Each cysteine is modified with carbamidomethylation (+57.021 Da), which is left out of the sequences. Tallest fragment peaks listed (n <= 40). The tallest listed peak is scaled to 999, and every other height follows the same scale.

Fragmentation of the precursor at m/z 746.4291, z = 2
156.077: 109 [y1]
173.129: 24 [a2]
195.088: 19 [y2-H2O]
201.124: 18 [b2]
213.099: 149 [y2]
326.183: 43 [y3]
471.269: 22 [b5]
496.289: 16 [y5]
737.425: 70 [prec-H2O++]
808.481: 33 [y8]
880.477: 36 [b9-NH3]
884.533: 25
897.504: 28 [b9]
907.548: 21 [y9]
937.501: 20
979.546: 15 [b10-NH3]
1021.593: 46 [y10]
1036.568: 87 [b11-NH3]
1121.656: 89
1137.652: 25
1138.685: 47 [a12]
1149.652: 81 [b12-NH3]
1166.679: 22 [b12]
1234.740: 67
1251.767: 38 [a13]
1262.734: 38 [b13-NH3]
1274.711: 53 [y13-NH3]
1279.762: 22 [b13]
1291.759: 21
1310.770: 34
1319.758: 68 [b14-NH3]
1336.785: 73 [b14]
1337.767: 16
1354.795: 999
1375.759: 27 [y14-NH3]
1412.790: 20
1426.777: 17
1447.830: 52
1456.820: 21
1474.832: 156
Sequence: VTGGRNVGRVGIIGH - very strong
Modified residues: none; Formula: C63H110N24O18; Monoisotopic mass: 1490.8430 Da; Error: +0.4 ppm; Matched intensity: 44%; Backbone bonds with an ion: 9 of 14; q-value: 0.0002; Source protein: Small ribosomal subunit protein eS4 (rps-4, Q9N3X2); Protein's organism: Caenorhabditis elegans; Specificity: one end was not made by the enzyme

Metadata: Organism: Caenorhabditis elegans. The sample: strain: syp-4::ha(ie29); gfp::cosa-1(meIs8); genotype: HA-tagged SYP-4, GFP-tagged COSA-1; material: meiotic nuclei from germline; time: young adult (48 hours after L1); medium: peptone-enriched nematode growth medium with E. coli OP50; treatment: bait: anti-HA antibody (SYP-4::HA); extract: anti-HA immunoprecipitation, in-gel digestion. Protease for the digest: chymotrypsin.